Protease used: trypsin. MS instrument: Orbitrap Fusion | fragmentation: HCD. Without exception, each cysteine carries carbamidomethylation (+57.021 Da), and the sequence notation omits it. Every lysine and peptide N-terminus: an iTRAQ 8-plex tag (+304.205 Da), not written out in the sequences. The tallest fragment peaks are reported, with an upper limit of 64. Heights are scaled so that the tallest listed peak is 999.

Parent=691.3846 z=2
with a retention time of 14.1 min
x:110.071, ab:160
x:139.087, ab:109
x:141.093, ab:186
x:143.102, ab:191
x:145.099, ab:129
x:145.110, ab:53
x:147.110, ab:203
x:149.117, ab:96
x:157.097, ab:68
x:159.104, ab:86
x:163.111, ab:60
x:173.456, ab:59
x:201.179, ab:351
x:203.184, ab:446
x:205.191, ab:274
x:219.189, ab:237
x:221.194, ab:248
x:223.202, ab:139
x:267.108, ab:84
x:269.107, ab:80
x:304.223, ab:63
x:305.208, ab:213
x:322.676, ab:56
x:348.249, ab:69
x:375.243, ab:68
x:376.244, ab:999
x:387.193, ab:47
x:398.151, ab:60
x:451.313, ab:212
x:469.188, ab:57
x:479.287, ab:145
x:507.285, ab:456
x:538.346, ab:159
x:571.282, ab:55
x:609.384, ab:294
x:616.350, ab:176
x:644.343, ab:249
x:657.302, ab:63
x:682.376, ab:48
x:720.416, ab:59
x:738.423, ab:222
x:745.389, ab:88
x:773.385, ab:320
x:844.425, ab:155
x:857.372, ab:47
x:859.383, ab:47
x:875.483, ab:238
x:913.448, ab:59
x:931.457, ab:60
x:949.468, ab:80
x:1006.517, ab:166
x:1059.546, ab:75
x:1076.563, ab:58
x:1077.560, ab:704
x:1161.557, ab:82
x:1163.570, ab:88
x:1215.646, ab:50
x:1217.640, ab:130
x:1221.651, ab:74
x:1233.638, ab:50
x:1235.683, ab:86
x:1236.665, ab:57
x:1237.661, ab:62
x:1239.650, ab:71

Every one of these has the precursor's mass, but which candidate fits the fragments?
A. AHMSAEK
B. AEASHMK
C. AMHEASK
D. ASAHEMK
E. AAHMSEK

Answer: C

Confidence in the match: 99%
Assignments: immonium H 110.071, internal HE 267.108, internal MH 269.107, whole tag 305.208, a1 348.249, b1 376.244, b4(2+) 387.193, y1 451.313, a2 479.287, b2 507.285, y2 538.346, y3 609.384, a3 616.350, b3 644.343, p-H2O(2+) 682.376, y4-H2O 720.416, y4 738.423, a4 745.389, b4 773.385, b5 844.425, y5 875.483, b6-H2O 913.448, b6 931.457, y6 1006.517